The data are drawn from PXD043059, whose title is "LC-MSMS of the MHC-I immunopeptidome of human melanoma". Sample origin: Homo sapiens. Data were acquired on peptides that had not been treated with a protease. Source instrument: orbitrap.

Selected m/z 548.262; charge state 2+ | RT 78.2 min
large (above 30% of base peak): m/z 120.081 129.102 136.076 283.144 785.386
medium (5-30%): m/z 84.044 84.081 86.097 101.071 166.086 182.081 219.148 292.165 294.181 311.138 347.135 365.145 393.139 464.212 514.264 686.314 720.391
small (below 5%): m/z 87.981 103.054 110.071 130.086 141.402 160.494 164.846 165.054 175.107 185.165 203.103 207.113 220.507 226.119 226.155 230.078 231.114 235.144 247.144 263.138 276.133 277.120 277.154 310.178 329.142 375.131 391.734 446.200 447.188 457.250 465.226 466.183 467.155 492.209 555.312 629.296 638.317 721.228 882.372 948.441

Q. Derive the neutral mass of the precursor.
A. 1094.509 Da, found by subtracting 1.00728 from the m/z and multiplying the difference by 2.

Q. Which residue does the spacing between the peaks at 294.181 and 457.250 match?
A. The gap equals 163.069 and corresponds to tyrosine (Y), which has a residue mass of 163.063.

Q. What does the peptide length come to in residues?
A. Its length is 9 residues.

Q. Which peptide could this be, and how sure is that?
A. FYVGDGYKF, probability 0.99

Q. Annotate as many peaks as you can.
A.
84.081: immonium K-NH3
120.081: immonium F
136.076: immonium Y
166.086: y(1)
230.078: int(GDG)
235.144: int(YV-CO)
263.138: int(YV)
277.154: y(2)-NH3
283.144: a(2)
292.165: int(YK)
294.181: y(2)
311.138: b(2)
393.139: int(GDGY)
457.250: y(3)
464.212: int(DGYK)
514.264: y(4)
629.296: y(5)
686.314: y(6)
785.386: y(7)
948.441: y(8)

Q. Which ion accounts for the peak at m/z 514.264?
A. The signal at m/z 514.264 is annotated y(4): the last 4 residues (GYKF), charge 1+.

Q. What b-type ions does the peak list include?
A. b2.

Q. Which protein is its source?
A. V-type proton ATPase 116 kDa subunit a 4 (ATP6V0A4, Q9HBG4), residues 817 to 825.